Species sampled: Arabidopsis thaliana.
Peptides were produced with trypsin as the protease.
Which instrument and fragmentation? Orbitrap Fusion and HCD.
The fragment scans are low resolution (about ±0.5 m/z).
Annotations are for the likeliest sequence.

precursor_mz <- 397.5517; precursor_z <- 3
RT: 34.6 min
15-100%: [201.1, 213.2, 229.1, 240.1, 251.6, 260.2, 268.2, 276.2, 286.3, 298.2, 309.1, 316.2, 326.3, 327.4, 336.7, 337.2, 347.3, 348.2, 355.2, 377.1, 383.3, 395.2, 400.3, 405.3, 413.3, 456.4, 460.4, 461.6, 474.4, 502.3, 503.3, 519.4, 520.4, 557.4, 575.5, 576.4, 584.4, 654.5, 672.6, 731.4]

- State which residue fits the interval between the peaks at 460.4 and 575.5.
  Spacing 115.1 -> aspartate (D), residue mass 115.0.

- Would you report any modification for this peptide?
  No reportable modification.

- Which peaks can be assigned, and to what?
  347.3 -> y3; 460.4 -> y4; 575.5 -> y5; 260.2 -> y2; 519.4 -> b4; 502.3 -> b4-17; 405.3 -> b3; 276.2 -> b2; 672.6 -> y6; 336.7 -> y6^2+; 461.6 -> y4 isotope; 309.1 -> b5^2+; 576.4 -> y5 isotope; 520.4 -> b4 isotope; 503.3 -> b4-17 isotope; 557.4 -> y5-18; 654.5 -> y6-18; 731.4 -> b6

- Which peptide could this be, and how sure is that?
  FKENPDLSLK (confidence 0.99)

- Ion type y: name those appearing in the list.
  y2, y3, y4, y5 and y6.

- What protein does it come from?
  ATP-dependent RNA helicase DEAH11, chloroplastic (At4g01020, P0CE10), residues 1699 to 1708 (not unique: other genes encoding it, 7).

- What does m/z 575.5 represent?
  The peak at m/z 575.5 is the ion y5, which here means the last 5 residues (DLSLK), charge 1+.